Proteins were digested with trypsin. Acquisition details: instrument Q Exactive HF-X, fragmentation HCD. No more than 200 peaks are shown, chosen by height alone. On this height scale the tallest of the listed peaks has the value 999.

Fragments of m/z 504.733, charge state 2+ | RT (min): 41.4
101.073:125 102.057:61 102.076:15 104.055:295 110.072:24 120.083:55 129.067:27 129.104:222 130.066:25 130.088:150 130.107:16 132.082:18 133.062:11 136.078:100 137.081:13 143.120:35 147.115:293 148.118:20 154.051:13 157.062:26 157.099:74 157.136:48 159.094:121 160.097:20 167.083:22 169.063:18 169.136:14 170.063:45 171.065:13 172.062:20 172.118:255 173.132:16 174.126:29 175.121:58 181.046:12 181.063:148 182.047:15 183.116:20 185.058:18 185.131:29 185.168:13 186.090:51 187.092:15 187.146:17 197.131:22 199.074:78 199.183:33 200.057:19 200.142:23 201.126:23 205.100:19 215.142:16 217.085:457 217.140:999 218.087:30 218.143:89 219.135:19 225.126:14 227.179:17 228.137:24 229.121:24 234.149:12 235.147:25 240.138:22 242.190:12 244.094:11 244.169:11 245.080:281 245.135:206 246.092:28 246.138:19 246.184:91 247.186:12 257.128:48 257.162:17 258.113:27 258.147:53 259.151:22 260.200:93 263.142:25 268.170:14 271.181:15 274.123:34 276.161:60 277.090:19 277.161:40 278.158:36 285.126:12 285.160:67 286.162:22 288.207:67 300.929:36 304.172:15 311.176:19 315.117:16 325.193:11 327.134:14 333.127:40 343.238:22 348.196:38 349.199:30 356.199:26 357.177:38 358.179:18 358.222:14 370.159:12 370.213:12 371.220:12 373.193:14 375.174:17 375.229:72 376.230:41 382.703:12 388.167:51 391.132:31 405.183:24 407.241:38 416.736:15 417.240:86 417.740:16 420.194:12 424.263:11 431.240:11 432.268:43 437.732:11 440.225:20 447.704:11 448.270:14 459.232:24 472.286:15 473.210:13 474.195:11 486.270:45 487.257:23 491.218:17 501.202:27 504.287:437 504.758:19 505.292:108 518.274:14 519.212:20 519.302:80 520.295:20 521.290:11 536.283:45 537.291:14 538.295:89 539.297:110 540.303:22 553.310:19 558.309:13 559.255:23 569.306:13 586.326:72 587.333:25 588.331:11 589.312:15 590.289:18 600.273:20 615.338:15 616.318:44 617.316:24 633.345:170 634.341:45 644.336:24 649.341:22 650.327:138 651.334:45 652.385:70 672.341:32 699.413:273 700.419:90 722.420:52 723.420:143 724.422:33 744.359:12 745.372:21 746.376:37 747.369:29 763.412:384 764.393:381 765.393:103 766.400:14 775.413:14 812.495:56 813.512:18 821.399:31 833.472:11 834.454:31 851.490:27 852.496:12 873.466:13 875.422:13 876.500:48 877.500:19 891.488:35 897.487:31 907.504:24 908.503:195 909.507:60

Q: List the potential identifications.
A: DEMNSWVK
Confidence in the match: 99%
Runners-up: none found

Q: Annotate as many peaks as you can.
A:
* 102.057 = imm. E
* 104.055 = imm. M
* 129.104 = y_1-H2O
* 130.088 = y_1-NH3
* 130.107 = y_1-H2O+i
* 147.115 = y_1
* 148.118 = y_1+i
* 159.094 = imm. W
* 160.097 = imm. W+i
* 217.085 = a_2
* 218.087 = a_2+i
* 245.080 = b_2
* 246.184 = y_2
* 247.186 = y_2+i
* 315.117 = MNS-H2O internal
* 333.127 = MNS internal
* 370.159 = NSW-H2O internal
* 373.193 = SWV internal
* 388.167 = NSW internal
* 432.268 = y_3
* 519.212 = MNSW internal
* 519.302 = y_4
* 615.338 = y_5-H2O
* 616.318 = y_5-NH3
* 617.316 = y_5-NH3+i
* 633.345 = y_5
* 746.376 = y_6-H2O
* 747.369 = y_6-NH3
* 764.393 = y_6
* 765.393 = y_6+i
* 766.400 = y_6+2i
* 875.422 = y_7-H2O

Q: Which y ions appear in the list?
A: y1, y2, y3, y4, y5 and y6.